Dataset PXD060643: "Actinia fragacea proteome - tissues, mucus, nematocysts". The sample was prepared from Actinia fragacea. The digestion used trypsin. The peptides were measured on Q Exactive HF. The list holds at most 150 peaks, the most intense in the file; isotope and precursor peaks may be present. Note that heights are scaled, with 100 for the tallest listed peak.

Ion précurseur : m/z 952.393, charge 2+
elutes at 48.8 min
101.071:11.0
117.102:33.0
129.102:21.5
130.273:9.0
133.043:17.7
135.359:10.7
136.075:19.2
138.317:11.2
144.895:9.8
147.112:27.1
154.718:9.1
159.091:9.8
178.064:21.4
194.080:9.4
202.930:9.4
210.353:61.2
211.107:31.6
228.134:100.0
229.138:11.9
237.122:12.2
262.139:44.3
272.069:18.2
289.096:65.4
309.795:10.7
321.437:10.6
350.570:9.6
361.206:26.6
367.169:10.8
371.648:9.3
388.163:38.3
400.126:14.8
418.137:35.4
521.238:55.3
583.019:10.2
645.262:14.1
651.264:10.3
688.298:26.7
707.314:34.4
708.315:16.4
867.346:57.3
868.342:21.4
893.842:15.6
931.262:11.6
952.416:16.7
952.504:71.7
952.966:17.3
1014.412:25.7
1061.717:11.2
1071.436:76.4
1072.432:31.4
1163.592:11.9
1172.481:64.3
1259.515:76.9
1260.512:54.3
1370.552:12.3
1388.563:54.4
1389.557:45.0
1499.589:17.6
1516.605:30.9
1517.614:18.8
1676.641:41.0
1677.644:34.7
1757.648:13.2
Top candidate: VQC(cam)QESTGFC(cam)WC(cam)VDK [almost certain, 99%]
Formula: C79H118N22O27S3
Monoisotopic mass: 1902.7699 Da
Explained intensity: 73%
Bond coverage: 13 of 14
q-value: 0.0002
Source protein: Uncharacterized protein LOC116307005 (LOC116307005, A0A6P8J4T9)
Protein positions: 4387-4401
Observed mass: 1902.771 Da
Stretches of unproven order: V1-Q2
Identified fragments: {"101.071": "imm(Q)", "129.102": "y(1)-H2O", "133.043": "imm(C(cam))", "147.112": "y(1)", "159.091": "imm(W)", "211.107": "b(2)-NH3", "228.134": "b(2)", "229.138": "b(2) isotope", "262.139": "y(2)", "289.096": "int QC(cam)", "361.206": "y(3)", "388.163": "b(3)", "400.126": "int C(cam)QE-H2O", "418.137": "int C(cam)QE", "521.238": "y(4)", "645.262": "b(5)", "707.314": "y(5)", "708.315": "y(5) isotope", "867.346": "y(6)", "868.342": "y(6) isotope", "893.842": "y(14)-H2O++", "1014.412": "y(7)", "1071.436": "y(8)", "1072.432": "y(8) isotope", "1172.481": "y(9)", "1259.515": "y(10)", "1260.512": "y(10) isotope", "1370.552": "y(11)-H2O", "1388.563": "y(11)", "1389.557": "y(11) isotope", "1499.589": "y(12)-NH3", "1516.605": "y(12)", "1517.614": "y(12) isotope", "1676.641": "y(13)", "1677.644": "y(13) isotope", "1757.648": "b(14)"}